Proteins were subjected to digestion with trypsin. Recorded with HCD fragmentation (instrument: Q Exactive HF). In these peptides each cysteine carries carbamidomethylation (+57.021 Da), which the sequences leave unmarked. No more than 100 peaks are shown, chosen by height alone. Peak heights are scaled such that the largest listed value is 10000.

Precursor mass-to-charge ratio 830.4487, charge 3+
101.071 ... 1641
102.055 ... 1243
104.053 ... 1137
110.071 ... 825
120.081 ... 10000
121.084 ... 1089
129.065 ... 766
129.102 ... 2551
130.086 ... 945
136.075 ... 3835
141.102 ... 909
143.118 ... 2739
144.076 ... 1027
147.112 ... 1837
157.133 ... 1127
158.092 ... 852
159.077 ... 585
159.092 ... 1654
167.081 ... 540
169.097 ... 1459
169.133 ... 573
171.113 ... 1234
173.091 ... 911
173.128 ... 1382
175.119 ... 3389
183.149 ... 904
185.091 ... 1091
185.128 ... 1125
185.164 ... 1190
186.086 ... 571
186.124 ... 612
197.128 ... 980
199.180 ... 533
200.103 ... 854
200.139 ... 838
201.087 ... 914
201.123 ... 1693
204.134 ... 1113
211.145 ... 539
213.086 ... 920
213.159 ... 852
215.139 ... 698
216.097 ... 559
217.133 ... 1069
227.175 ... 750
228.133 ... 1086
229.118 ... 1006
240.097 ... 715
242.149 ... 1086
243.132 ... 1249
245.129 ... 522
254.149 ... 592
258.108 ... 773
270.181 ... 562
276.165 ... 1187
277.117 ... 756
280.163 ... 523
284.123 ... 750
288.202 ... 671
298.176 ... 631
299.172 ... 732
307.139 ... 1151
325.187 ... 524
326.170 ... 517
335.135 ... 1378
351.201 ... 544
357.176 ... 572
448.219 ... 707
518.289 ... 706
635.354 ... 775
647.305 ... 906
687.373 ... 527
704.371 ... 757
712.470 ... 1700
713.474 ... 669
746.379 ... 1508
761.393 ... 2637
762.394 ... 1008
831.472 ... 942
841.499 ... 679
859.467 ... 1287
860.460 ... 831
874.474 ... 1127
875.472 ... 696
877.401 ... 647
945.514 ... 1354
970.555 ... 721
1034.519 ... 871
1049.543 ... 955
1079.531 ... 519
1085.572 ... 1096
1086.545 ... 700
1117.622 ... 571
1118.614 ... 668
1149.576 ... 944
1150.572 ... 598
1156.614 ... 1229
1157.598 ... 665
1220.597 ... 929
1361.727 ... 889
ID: VGYQAQVIPSILAGM[Oxidation]ALGWIETR 90%
Formula: C113H181N29O32S
Labelled peaks: 175.119 y1, 276.165 y2, 518.289 y4, 704.371 y5, 761.393 y6, 874.474 y7, 945.514 y8, 1149.576 y10, 1220.597 y11, 1085.572 y20(2+), 448.219 b4, 647.305 b6, 746.379 b7, 859.467 b8, 1156.614 b11, 158.092 y1-NH3, 129.102 a2, 831.472 a8, 242.149 int(LAG), 280.163 int(IPS-H2O), 298.176 int(IPS), 299.172 int(AQV), 101.071 immonium Q, 102.055 immonium E, 104.053 immonium M, 136.075 immonium Y, 159.092 immonium W, 762.394 y6 13C, 875.472 y7 13C, 1150.572 y10 13C